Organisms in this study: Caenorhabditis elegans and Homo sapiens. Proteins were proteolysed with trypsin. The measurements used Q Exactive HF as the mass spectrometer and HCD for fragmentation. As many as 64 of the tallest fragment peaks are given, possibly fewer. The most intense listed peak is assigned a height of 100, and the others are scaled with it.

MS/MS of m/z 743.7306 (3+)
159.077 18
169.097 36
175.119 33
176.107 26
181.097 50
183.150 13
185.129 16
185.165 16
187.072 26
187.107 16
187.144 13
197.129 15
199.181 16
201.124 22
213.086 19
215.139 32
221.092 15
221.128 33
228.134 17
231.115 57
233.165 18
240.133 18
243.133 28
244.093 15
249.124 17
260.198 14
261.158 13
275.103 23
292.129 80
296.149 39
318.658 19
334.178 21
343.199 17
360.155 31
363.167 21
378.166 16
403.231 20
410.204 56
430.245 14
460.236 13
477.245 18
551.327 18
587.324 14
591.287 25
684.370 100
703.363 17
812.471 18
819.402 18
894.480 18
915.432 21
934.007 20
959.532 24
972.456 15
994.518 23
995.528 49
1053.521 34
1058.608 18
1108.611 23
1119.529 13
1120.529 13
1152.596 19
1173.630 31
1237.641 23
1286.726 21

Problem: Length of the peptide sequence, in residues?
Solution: Residue count: 20.

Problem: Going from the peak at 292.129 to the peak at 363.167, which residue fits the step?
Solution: That is a gap of 71.038, so it matches alanine (A) (residue mass 71.037).

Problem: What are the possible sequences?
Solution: YQAPAINNAIDVFKPPESVR (almost certain)

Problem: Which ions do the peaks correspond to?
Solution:
| m/z | ion |
|---|---|
| 175.119 | y1 |
| 240.133 | APA internal |
| 275.103 | b2-NH3 |
| 292.129 | b2 |
| 334.178 | y6-NH3²⁺ |
| 363.167 | b3 |
| 587.324 | y5 |
| 684.370 | y6 |
| 812.471 | y7 |
| 934.007 | y17²⁺ |
| 959.532 | y8 |
| 1058.608 | y9 |
| 1173.630 | y10 |
| 1286.726 | y11 |

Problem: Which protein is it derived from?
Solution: Vacuolar protein sorting-associated protein 13 (vps-13a, Q94010, Caenorhabditis elegans), residues 583 to 602.

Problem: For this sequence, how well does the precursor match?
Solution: The calculated m/z equals 743.7269; accordingly, the error equals +4.9 ppm.

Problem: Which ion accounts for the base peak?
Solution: That peak, m/z 684.370, is y6: the last 6 residues (PPESVR), charge 1+.

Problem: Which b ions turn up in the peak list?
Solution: b2 and b3.